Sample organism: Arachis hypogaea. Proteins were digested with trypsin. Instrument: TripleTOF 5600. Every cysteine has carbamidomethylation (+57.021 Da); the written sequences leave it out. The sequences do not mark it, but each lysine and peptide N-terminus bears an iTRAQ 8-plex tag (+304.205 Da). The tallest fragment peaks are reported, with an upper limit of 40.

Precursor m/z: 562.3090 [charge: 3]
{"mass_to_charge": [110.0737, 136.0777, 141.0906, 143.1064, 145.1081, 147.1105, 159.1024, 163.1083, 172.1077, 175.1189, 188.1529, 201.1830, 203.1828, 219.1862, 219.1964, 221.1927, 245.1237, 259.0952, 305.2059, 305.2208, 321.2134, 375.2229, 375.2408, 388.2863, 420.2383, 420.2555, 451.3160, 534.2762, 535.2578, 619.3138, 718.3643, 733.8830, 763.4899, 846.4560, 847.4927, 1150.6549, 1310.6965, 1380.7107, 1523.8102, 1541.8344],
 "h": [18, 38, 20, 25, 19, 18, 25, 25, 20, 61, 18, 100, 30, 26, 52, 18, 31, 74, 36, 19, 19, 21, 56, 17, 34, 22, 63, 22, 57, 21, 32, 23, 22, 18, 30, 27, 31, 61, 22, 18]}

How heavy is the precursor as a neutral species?
1683.905 Da, found by subtracting 1.00728 from the m/z and multiplying the difference by 3.

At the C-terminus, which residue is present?
Arginine (R).

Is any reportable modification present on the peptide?
None to report.

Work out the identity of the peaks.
{"175.1189": "y(1)", "375.2408": "y(3)", "619.3138": "y(5)", "718.3643": "y(6)", "1150.6549": "y(7)", "420.2383": "b(1)", "535.2578": "b(2)", "1310.6965": "b(6)", "245.1237": "y(2)-NH3"}

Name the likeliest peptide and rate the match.
DDKVEDLSR
Conf.: 99%